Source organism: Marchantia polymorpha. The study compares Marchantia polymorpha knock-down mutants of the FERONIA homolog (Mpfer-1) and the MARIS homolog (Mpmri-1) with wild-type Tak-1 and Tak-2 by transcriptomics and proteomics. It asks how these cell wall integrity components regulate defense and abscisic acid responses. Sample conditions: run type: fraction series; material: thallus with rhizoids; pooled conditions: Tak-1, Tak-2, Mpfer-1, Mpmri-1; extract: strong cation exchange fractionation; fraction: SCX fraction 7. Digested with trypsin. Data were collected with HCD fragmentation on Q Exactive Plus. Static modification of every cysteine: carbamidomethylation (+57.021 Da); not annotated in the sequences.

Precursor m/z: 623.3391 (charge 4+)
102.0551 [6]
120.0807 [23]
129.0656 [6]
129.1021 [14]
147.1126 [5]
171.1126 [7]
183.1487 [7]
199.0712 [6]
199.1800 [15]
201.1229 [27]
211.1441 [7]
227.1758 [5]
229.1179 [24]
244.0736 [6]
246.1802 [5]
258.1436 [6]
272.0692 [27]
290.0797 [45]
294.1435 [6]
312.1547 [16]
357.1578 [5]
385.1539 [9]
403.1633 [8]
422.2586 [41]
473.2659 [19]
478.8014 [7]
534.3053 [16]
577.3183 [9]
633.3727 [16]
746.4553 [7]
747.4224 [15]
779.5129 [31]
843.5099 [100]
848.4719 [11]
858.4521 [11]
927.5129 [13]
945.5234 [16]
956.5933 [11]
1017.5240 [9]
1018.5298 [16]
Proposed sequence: VETGVIKPGM[+15.9949]VVTFAPTGLTTEVK
Probability: 0.90
Modified residues: oxidation on M10; Theoretical neutral mass: 2489.3451 Da; Error: -7.1 ppm; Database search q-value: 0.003; Precursor neutral mass: 2489.327 Da
Explained peaks:
102.0551 [6] <imm(E)>
120.0807 [23] <imm(F)>
129.0656 [6] <n/a>
129.1021 [14] <y1-H2O>
147.1126 [5] <y1>
171.1126 [7] <n/a>
183.1487 [7] <n/a>
199.0712 [6] <n/a>
199.1800 [15] <n/a>
201.1229 [27] <a2>
211.1441 [7] <n/a>
227.1758 [5] <n/a>
229.1179 [24] <b2>
244.0736 [6] <n/a>
246.1802 [5] <y2>
258.1436 [6] <internal-TGV>
272.0692 [27] <n/a>
290.0797 [45] <n/a>
294.1435 [6] <n/a>
312.1547 [16] <b3-H2O>
357.1578 [5] <n/a>
385.1539 [9] <n/a>
403.1633 [8] <n/a>
422.2586 [41] <n/a>
473.2659 [19] <y9++>
478.8014 [7] <n/a>
534.3053 [16] <n/a>
577.3183 [9] <y5>
633.3727 [16] <n/a>
746.4553 [7] <n/a>
747.4224 [15] <y7>
779.5129 [31] <n/a>
843.5099 [100] <n/a>
848.4719 [11] <y8>
858.4521 [11] <n/a>
927.5129 [13] <y9-H2O>
945.5234 [16] <y9>
956.5933 [11] <n/a>
1017.5240 [9] <n/a>
1018.5298 [16] <n/a>